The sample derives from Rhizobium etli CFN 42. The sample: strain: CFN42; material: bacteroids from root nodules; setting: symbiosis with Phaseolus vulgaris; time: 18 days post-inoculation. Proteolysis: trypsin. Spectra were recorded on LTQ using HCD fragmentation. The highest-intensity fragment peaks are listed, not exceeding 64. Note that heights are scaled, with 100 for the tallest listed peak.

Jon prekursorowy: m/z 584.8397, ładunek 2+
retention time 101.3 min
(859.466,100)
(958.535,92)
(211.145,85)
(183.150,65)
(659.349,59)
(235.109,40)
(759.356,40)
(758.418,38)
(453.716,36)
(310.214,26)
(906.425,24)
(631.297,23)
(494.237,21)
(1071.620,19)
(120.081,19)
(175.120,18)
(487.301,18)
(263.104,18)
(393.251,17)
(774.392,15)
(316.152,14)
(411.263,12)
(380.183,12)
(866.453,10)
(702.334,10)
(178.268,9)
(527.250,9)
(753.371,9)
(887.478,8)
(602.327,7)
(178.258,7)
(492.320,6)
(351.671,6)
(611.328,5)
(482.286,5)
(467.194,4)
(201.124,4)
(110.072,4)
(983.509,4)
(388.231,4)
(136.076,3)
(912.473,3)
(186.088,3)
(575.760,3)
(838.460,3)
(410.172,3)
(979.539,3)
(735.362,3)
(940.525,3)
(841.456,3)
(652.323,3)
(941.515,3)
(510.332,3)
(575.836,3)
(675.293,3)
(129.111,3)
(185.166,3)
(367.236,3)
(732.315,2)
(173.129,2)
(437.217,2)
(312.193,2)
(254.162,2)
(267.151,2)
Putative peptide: PLVTVGDVVNR
Certainty: 99%
Modifications: none; Calculated mass: 1167.6612 Da; Mass error: +3.1 ppm; Matched intensity: 59%; Bonds covered: 9 of 10; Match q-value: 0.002; From protein: DNA-directed RNA polymerase subunit beta (rpoB, Q2K9M4); Species: Rhizobium etli; Neutral mass: 1167.665 Da; Residues the ladder does not order: V9-N10
Fragment assignments: {"173.129": "internal VT-CO", "175.120": "y_1", "183.150": "a_2", "201.124": "internal VT", "211.145": "b_2", "310.214": "b_3", "388.231": "y_3", "393.251": "b_4-H2O", "411.263": "b_4", "487.301": "y_4", "492.320": "b_5-H2O", "510.332": "b_5", "575.836": "parent-H2O^2+", "602.327": "y_5", "659.349": "y_6", "758.418": "y_7", "841.456": "y_8-H2O", "859.466": "y_8", "940.525": "y_9-H2O", "941.515": "y_9-NH3", "958.535": "y_9", "1071.620": "y_10"}